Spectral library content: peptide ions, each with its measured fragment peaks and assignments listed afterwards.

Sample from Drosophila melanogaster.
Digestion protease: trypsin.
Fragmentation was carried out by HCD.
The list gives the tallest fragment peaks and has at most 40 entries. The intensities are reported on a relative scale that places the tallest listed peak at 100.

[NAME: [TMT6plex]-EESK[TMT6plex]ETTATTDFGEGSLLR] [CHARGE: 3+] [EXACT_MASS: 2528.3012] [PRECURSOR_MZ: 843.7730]
Peak m/z     Relative     ion
120.081      20           imm. F
158.093      15           y1-NH3
175.119      95           y1
230.170      71           cleaved tag
271.177      18           y2-NH3
331.218      18           a1
359.214      25           b1
488.257      23           b2
517.303      14
531.299      25           b5++
545.342      53           y5
581.823      15           b6++
618.349      15
632.348      28           b7++
667.865      18           b8++
668.367      21           b8++ 13C
718.390      15           b9++
731.405      18           y7
826.428      62           b11++
826.929      84           b11++ 13C
829.435      26
838.107      28           parent-NH3+++
878.475      100          y8
928.974      21
993.499      30           y9
1022.018     15
1056.517     20           b16-NH3++
1065.522     13
1086.559     16
1094.551     20           y10
1177.593     19           y11-H2O
1186.599     70
1188.602     61
1195.596     18           y11
1266.635     15           y12
1267.636     16           y12 13C
1367.680     14           y13
1368.685     18           y13 13C
1468.729     16           y14
1469.733     19           y14 13C
//
Probability correct: 99%